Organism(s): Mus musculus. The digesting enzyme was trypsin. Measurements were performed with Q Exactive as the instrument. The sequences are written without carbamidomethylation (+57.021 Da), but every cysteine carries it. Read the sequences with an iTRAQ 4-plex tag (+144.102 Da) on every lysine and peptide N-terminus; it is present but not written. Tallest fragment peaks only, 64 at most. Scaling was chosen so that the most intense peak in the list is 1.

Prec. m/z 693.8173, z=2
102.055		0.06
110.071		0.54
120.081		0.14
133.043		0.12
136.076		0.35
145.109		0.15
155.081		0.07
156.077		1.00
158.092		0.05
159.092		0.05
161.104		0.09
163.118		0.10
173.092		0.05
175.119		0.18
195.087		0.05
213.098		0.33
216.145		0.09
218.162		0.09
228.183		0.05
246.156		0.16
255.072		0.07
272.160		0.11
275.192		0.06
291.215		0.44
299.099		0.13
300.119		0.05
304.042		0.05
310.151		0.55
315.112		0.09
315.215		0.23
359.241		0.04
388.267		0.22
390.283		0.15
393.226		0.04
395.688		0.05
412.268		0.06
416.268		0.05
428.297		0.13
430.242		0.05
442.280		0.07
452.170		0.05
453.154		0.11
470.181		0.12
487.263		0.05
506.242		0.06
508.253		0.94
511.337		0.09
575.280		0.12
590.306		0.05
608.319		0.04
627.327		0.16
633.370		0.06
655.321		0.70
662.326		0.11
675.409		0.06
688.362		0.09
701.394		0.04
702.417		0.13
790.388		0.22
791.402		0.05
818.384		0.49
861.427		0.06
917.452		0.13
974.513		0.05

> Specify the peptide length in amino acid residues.
It has 10 residues.

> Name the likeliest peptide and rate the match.
TFDFYVCPGH, near certain

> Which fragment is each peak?
110.071 imm(H); 120.081 imm(F); 133.043 imm(C(cam)); 136.076 imm(Y); 145.109 tag ion; 155.081 internal PG; 156.077 y1+; 195.087 y2-H2O+; 213.098 y2+; 218.162 a1+; 246.156 b1+; 310.151 y3+; 315.112 internal CPG; 393.226 b2+; 452.170 y4-H2O+; 470.181 y4+; 508.253 b3+; 627.327 a4+; 655.321 b4+; 790.388 a5+; 818.384 b5+; 917.452 b6+

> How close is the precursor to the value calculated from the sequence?
+0.3 ppm, based on a calculated m/z of 693.8171.

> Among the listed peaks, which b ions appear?
b1, b2, b3, b4, b5 and b6.

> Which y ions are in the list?
y1, y2, y3 and y4.

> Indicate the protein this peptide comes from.
MLV-related proviral Env polyprotein (P10404), residues 103 to 112; number of other genes with the same peptide: 6.